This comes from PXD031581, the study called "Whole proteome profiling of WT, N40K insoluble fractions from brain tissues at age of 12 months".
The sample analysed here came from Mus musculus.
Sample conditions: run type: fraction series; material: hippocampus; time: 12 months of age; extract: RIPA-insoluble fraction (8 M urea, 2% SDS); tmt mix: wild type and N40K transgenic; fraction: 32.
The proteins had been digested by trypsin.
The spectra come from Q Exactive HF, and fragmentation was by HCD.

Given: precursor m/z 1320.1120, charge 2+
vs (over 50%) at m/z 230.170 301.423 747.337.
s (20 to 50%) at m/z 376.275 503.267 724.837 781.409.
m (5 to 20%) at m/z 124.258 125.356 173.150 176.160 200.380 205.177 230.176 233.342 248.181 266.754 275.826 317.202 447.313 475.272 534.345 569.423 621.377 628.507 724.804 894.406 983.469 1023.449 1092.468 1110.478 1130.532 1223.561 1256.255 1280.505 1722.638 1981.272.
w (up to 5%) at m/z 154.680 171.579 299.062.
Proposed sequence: (tmt)-SGEEDFESLASQFSDC(cam)SSAK(tmt) 0.99
Mods: a TMT 6/10/11-plex tag on the N-terminus, carbamidomethylation on C16 and a TMT 6/10/11-plex tag on K20 | Calculated mass: 2638.2110 Da | Error: -0.6 ppm | Bonds covered: 14 of 19 | Observed mass: 2638.209 Da | Stretches of unproven order: G2-E3, E4-D5, A10-Q12, S14-D15
Annotated peaks:
230.17 → cleaved tag
747.34 → b5+
376.28 → y1+
503.27 → b3+
781.41 → y5+
1023.45 → b7+
475.27 → a3+
447.31 → y2+
534.35 → y3+
1110.48 → b8+
1223.56 → b9+
621.38 → y4+
1092.47 → b8-H2O+
894.41 → b6+
983.47 → y7+
317.20 → b1+
1130.53 → y8+